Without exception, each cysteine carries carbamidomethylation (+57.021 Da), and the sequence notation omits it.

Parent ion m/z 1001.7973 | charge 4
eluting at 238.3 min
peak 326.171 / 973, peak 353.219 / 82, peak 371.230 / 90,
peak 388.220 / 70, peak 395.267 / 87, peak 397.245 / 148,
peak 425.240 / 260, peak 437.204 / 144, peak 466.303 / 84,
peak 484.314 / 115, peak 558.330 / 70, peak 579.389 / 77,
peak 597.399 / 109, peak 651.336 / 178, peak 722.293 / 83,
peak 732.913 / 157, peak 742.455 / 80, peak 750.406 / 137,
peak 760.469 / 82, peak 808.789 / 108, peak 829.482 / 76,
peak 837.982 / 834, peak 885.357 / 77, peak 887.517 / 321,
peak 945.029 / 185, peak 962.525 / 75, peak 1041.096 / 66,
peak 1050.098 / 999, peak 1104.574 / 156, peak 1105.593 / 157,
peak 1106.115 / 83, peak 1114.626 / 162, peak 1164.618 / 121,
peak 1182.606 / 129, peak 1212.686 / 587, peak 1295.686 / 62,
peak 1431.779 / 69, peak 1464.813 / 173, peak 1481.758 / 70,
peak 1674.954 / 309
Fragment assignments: 1050.098 [y21^2+], 326.171 [internal-EVP], 837.982 [y17^2+], 1212.686 [y24^2+], 887.517 [y18^2+], 1674.954 [y17], 425.240 [internal-EVPV], 945.029 [y19^2+], 651.336 [internal-PVEPLD], 1464.813 [y15], 1114.626 [y22^2+], 732.913 [y15^2+], 1182.606 [b11], 484.314 [b5], 597.399 [b6], 808.789 [y24^3+], 371.230 [b4], 466.303 [b5-H2O], 1106.115 [y22-NH3^2+], 353.219 [b4-H2O], 760.469 [b7], 742.455 [b7-H2O], 579.389 [b6-H2O], 829.482 [b8-H2O], 962.525 [b9], 558.330 [y6], 388.220 [y4], 1481.758 [b14], 1431.779 [y29-NH3^2+], 1041.096 [y21-H2O^2+], 1295.686 [b12]
Ranking: {"LASVLLYSDYGIGEVPVEPLDVPLPSTIRPASPVAGSPK": "90%"}
Mods: none
Formula: C184H295N43O56
Error: +1.1 ppm
From protein: Bifunctional coenzyme A synthase (COASY, Q13057)
Protein positions: 147-185
Taxon: Homo sapiens
Order not fixed by the main ion series: L1-V4, S8-D9, Y10-G11, G13-E14, P16-V17, P19-L20, P23-L24, P25-P33, V34-A35, G36-K39

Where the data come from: The sample was taken from Homo sapiens. Experimental condition: material: cell line; strain: OVCAR5. The digesting enzyme was trypsin. Dissociation method: HCD.